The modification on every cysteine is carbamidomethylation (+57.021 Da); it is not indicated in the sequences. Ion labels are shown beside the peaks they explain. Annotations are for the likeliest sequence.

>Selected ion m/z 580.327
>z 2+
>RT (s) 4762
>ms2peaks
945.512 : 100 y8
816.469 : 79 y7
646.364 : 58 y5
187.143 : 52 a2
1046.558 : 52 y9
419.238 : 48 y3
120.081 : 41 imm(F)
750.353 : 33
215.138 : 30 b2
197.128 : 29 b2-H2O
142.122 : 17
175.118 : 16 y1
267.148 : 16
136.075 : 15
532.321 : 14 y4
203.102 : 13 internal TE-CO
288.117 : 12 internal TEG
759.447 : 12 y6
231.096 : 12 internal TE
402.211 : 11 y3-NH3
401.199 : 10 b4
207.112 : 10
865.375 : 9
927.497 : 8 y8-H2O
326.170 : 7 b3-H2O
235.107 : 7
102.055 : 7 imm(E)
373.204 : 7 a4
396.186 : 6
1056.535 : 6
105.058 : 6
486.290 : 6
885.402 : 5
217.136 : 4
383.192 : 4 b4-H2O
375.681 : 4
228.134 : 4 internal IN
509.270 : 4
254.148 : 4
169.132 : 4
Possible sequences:
#1 ITEGINLPFR [0.99]
Formula: C53H86N14O15 | Monoisotopic mass: 1158.6397 Da | Explained intensity: 80% | Cleavages seen: 8 of 9 | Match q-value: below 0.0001 | Observed mass: 1158.639 Da

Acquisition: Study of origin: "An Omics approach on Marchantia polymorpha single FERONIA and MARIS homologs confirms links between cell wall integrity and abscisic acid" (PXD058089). This sample is of Marchantia polymorpha origin. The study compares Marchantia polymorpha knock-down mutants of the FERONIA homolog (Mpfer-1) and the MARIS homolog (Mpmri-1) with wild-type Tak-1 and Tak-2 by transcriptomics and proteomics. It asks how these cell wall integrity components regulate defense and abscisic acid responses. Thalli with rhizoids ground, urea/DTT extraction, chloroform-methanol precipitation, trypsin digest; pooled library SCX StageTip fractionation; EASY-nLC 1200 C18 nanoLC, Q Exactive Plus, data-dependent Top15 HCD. Experimental condition: run type: fraction series; material: thallus with rhizoids; pooled conditions: Tak-1, Tak-2, Mpfer-1, Mpmri-1; extract: strong cation exchange fractionation; fraction: SCX fraction 8. The protease here was trypsin. Peptides were fragmented with HCD and the spectra were recorded on Q Exactive Plus.